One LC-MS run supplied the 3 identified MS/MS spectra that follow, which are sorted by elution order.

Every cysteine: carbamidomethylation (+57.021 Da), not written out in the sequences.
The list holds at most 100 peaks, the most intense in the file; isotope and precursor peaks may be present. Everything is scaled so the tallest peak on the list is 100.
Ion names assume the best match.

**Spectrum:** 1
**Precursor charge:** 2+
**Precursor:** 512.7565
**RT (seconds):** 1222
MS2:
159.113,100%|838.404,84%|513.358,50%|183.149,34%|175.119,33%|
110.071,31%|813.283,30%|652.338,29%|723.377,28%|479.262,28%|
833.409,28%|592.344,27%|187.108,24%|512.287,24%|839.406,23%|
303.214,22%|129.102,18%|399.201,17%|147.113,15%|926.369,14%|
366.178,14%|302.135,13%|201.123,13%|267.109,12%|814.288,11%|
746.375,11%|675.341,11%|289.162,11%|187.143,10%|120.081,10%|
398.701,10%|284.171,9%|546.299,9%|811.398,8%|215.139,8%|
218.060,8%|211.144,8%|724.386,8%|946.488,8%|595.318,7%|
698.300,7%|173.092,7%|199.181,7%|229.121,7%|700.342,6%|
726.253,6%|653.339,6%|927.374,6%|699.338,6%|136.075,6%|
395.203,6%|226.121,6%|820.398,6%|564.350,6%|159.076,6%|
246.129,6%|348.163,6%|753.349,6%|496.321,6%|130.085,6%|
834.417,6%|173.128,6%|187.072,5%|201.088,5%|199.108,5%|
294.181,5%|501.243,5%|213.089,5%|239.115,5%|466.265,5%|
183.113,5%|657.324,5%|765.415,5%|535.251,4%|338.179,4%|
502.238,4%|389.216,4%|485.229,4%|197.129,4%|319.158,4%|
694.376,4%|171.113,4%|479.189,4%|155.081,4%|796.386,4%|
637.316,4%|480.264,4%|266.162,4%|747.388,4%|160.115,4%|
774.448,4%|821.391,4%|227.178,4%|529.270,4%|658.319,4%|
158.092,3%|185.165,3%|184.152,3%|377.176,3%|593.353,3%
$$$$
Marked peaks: {"136.075": "immonium Y", "158.092": "y1-NH3", "159.113": "a2", "160.115": "a2 M+1", "175.119": "y1", "187.108": "b2", "302.135": "b3", "338.179": "y2", "395.203": "y3", "595.318": "y5", "652.338": "y6", "653.339": "y6 M+1", "723.377": "y7", "724.386": "y7 M+1", "820.398": "y8-H2O", "838.404": "y8", "839.406": "y8 M+1"}
Likeliest peptide: SVDAGSLGYR [secure]
Modified residues: none
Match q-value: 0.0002
Protein's organism: Bos taurus
Likely interfering peptide: HEVLLISAEQDKR/3 at m/z 513.28, with b2 267.109, y2 303.214, b3 366.178, b4 479.262, y4 546.299, b5 592.344, y5 675.341, y6 746.375, y7 833.409, y8 946.488

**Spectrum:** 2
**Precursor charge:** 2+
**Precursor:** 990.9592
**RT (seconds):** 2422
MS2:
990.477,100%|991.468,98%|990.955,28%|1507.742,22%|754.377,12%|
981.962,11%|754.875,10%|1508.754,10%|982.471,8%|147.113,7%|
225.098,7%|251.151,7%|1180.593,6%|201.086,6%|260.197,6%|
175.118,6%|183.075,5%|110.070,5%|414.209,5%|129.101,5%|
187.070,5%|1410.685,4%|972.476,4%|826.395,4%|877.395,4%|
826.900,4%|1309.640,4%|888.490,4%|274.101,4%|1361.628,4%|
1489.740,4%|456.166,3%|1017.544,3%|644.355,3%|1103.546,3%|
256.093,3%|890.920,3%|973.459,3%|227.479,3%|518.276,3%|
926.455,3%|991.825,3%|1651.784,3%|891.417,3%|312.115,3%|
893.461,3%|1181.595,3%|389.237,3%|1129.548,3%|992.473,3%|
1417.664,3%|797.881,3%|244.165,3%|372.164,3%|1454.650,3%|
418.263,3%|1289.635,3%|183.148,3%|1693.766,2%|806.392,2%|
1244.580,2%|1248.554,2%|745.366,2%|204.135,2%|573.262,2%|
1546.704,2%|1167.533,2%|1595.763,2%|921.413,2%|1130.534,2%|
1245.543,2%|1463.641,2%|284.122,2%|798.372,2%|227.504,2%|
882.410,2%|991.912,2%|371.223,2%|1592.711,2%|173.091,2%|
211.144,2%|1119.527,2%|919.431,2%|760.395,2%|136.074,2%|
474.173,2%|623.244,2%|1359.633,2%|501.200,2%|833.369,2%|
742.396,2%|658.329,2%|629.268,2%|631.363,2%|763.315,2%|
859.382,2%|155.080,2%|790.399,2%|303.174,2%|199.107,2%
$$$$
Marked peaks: {"129.101": "y1-H2O", "136.074": "immonium Y", "147.113": "y1", "173.091": "a2", "183.075": "b2-H2O", "187.070": "internal-EG", "199.107": "internal-PT", "201.086": "b2", "256.093": "internal-EGS-H2O", "260.197": "y2", "274.101": "internal-EGS", "312.115": "b3-H2O", "371.223": "y3-H2O", "389.237": "y3", "456.166": "b5-H2O", "474.173": "b5", "518.276": "y4", "631.363": "y5", "742.396": "y6-H2O", "745.366": "y12-H2O^2", "754.377": "y12^2", "754.875": "y12^2 M+1", "760.395": "y6", "797.881": "y13^2", "826.395": "y14^2", "826.900": "y14^2 M+1", "882.410": "y15-NH3^2", "888.490": "y7", "890.920": "y15^2", "891.417": "y15^2 M+1", "926.455": "y16^2", "981.962": "p-H2O^2", "982.471": "p-H2O^2 M+1", "990.955": "p^2", "1017.544": "y8", "1180.593": "y9", "1181.595": "y9 M+1", "1309.640": "y10", "1410.685": "y11", "1463.641": "b13", "1489.740": "y12-H2O", "1507.742": "y12", "1508.754": "y12 M+1", "1592.711": "b14", "1651.784": "y14"}
Likeliest peptide: EAEGSPTEYEKEIEELK [probable]
Modified residues: none
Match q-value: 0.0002
Protein's organism: Bos taurus

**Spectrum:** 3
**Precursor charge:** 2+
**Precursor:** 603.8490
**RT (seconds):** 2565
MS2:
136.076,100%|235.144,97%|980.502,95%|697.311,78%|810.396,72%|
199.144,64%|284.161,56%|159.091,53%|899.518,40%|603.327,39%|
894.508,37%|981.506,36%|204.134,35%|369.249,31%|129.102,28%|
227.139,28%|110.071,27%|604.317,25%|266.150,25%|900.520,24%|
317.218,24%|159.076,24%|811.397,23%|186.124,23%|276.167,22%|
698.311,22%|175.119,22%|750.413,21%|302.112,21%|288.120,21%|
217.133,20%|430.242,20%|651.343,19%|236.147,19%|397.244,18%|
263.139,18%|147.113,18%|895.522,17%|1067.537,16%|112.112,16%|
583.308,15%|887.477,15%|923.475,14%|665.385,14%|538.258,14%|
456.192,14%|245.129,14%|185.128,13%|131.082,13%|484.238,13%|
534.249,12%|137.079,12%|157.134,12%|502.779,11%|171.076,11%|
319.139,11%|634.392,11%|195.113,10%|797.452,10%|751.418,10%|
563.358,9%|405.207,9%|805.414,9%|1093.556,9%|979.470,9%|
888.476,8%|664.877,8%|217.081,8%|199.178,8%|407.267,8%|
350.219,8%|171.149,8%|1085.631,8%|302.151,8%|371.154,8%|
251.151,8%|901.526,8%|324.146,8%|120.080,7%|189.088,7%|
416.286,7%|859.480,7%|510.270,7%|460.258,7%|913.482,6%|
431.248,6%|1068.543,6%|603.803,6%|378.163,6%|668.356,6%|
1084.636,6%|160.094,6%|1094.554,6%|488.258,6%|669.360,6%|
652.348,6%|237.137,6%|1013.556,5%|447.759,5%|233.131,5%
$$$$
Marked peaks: {"120.080": "immonium F", "129.102": "y1-H2O", "136.076": "immonium Y", "137.079": "immonium Y M+1", "147.113": "y1", "157.134": "a2", "185.128": "b2", "407.267": "y3", "447.759": "y8^2", "563.358": "y5", "634.392": "y6", "797.452": "y7", "894.508": "y8"}
Likeliest peptide: LAQPYAGVFLK [probable]
Modified residues: none
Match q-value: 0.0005
Protein's organism: Bos taurus

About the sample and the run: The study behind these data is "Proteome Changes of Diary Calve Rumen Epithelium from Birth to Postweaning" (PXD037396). The sample comes from Bos taurus. Sample details: strain: Holstein; material: rumen epithelium. Proteolysis: trypsin. Mass spectrometer: Q Exactive HF. Fragmentation method: HCD.